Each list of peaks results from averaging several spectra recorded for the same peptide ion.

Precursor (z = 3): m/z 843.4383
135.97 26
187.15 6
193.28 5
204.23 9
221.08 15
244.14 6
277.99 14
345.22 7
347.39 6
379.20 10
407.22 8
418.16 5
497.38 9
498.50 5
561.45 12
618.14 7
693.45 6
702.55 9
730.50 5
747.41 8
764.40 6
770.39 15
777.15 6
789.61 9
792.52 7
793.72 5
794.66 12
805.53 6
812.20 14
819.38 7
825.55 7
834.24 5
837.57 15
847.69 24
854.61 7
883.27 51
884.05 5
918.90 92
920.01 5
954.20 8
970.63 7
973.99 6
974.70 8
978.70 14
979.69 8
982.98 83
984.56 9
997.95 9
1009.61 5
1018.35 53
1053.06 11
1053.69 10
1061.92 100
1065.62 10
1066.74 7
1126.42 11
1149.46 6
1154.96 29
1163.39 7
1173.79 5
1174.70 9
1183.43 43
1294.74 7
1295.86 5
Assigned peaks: 204.23 = y2, 561.45 = y5, 984.56 = y9, 1294.74 = y13, 812.20 = y16++, 847.69 = y17++, 883.27 = y18++, 918.90 = y19++, 982.98 = y20++, 1018.35 = y21++, 1061.92 = y22++, 1154.96 = y24++, 1183.43 = y25++, 221.08 = b2, 277.99 = b3, 407.22 = b4, 1163.39 = b24++, 187.15 = y2-NH3, 747.41 = b8-NH3, 379.20 = y7++ or a4, 1053.06 = y22-NH3++ or y22-H2O++, 1126.42 = y23++ or y11, 837.57 = precursor-H2O+++, 135.97 = imm(Y), 1295.86 = y13 isotope
Call: YGGESAQAAAATRPAAAARPVPPYGK
Confidence: 99%
Other candidates: none
Modifications: none; Chemical formula: C111H174N34O34; Backbone bonds with an ion: 14 of 25; Order not shown by the fragments: A11-R13, P14-A17, A18-V21, P22-Y24, G25-K26

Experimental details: Sample organism: Zea mays. Spectra were acquired by HCD fragmentation. Fragments were measured at unit resolution, so match them within 0.5 m/z.